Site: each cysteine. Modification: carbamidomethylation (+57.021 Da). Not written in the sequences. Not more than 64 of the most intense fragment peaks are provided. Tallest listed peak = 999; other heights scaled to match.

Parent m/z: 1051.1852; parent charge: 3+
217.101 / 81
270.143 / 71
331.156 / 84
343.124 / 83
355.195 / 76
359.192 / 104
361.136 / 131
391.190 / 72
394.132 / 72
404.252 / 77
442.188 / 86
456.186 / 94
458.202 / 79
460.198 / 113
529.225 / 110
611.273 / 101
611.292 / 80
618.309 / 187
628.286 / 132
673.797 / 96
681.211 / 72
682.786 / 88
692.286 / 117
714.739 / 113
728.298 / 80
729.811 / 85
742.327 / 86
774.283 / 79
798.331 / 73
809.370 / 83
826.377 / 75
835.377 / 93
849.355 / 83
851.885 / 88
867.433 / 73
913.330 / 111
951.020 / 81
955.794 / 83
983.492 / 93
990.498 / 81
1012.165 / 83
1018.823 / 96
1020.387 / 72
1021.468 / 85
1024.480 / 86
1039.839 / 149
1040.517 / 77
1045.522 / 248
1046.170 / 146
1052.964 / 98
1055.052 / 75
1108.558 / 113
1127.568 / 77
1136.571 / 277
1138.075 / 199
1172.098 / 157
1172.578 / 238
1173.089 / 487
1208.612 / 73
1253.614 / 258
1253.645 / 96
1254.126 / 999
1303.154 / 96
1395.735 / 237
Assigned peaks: y4 at 404.252, y10 at 983.492, y13 at 1395.735, y21++ at 1136.571, y22++ at 1172.098, y23++ at 1253.614, y24++ at 1303.154, b5 at 460.198, b8 at 809.370, y8-NH3++ at 391.190, y21-H2O++ at 1127.568, b3-H2O at 270.143, b5-H2O at 442.188, b6-H2O at 529.225, b7-H2O at 628.286, parent-NH3+++ at 1045.522, internal-STGD at 361.136
Top hit: VSTGDSVYAGSNNEVYLWLIGQHGEASLGK
ID confidence: 0.90
Other candidates: n/a
Calculated mass: 3150.5258 Da; Precursor mass error: +2.5 ppm; Neutral mass: 3150.534 Da

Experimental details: Derived from Mus musculus. Recorded for this sample: material: spleen macrophages; health: beta-thalassemia; genotype: Hbbth3/+ (heterozygous beta1/beta2 globin deletion). Protein cleavage by trypsin. Spectra from timsTOF Pro 2.